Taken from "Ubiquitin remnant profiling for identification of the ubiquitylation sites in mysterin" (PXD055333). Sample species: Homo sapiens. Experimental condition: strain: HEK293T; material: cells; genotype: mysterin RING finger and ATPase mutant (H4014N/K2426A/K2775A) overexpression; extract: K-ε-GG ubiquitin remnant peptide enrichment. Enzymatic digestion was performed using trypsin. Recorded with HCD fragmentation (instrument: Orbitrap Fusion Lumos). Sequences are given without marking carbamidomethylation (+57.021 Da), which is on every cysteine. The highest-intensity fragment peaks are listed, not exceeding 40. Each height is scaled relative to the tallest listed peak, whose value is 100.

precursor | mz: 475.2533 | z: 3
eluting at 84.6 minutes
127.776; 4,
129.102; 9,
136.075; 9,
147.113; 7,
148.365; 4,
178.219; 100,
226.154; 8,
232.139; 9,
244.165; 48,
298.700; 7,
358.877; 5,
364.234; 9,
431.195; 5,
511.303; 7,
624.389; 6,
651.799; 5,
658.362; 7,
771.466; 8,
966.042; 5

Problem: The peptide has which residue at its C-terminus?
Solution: K, that is, lysine.

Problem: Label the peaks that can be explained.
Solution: 147.113 y1; 244.165 y2; 364.234 b3; 511.303 b4; 624.389 b5; 771.466 b6; 129.102 y1-H2O; 226.154 y2-H2O; 136.075 imm Y

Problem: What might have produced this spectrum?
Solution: LLHFLFMYDPK (0.99)

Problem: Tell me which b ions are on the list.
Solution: b3, b4, b5 and b6.

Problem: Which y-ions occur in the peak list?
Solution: y1 and y2.

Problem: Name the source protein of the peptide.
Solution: Cyclin-dependent kinase 10 (CDK10, Q15131), residues 299 to 309.

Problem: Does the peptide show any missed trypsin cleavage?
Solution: No.